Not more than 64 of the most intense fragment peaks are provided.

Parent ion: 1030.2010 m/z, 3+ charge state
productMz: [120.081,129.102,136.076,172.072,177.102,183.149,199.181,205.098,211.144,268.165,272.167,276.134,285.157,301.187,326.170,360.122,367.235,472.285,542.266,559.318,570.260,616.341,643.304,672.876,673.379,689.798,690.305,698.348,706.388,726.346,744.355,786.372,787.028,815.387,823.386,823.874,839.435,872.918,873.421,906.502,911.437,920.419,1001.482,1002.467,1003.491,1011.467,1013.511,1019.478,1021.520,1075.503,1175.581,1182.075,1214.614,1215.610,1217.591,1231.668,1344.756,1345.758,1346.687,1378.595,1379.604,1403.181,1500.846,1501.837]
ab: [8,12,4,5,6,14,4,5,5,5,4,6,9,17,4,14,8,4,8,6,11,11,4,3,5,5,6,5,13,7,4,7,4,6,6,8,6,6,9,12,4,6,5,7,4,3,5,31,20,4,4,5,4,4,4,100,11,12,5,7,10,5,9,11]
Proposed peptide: GFATGDENKVPDM(ox)PIGVIPIDSIFSPVTR (90%)
Molecular formula: C138H218N34O44S
Theoretical neutral mass: 3087.5587 Da
Precursor mass error: +7.3 ppm
Backbone bonds with an ion: 14 of 28
Protein match: DNA-directed RNA polymerase subunit alpha (rpoA, B2UL53)
Location: 164-192
Order not shown by the fragments: G1-F2, T4-K9, P11-M13, P14-I15, P19-I20, S22-I23, P26-R29
Fragment annotation: imm. F = 120.08, a2 = 177.10, internal-PI-CO = 183.15, b2 = 205.10, internal-PI = 211.14, internal-PIG = 268.17, b3 = 276.13, internal-PID = 326.17, internal-PDM(ox) = 360.12, internal-PIGV = 367.24, y4 = 472.29, y5 = 559.32, internal-PDM(ox)PI = 570.26, y11++ = 616.34, y12++ = 672.88, y12++ iso1 = 673.38, b13++ = 689.80, b13++ iso1 = 690.31, y6 = 706.39, b16++ = 823.39, b17++ = 872.92, b17++ iso1 = 873.42, y8 = 906.50, b9 = 920.42, b10-H2O = 1001.48, b10-NH3 = 1002.47, b10 = 1019.48, y9 = 1021.52, y11 = 1231.67, y12 = 1344.76, y12 iso1 = 1345.76, b13 = 1378.60, b13 iso1 = 1379.60, y14 = 1500.85, y14 iso1 = 1501.84

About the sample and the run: The analysed material came from Akkermansia muciniphila ATCC BAA-835. Experimental condition: strain: MucT (ATCC BAA-835); material: cells; medium: basal medium; treatment: vehicle control; time: 12 h. The peptides result from digestion with trypsin. The measurements used Orbitrap Exploris 480 as the mass spectrometer and HCD for fragmentation.